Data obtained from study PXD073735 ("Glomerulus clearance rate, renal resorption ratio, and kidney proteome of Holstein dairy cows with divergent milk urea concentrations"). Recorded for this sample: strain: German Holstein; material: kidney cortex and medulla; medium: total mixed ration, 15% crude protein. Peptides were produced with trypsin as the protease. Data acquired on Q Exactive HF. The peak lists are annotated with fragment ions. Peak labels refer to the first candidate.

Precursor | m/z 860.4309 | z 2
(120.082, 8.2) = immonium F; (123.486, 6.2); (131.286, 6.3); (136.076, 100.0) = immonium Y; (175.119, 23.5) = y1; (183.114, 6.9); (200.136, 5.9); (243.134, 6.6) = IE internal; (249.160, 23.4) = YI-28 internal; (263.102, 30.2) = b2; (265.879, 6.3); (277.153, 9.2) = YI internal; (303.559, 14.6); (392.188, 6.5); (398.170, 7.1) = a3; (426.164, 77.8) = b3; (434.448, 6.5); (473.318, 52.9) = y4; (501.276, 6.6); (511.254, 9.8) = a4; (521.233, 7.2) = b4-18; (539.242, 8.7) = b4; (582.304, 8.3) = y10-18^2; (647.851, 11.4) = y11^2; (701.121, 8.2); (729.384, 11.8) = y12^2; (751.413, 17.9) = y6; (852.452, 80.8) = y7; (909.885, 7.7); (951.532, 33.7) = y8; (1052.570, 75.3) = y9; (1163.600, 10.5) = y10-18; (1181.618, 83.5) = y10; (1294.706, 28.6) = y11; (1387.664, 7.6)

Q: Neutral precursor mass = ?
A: From (m/z − 1.00728) × 2 we get 1718.847 Da.

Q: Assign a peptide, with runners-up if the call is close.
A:
1. FDYIETVTYDGLKR (99%)

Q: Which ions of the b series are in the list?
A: b2, b3 and b4.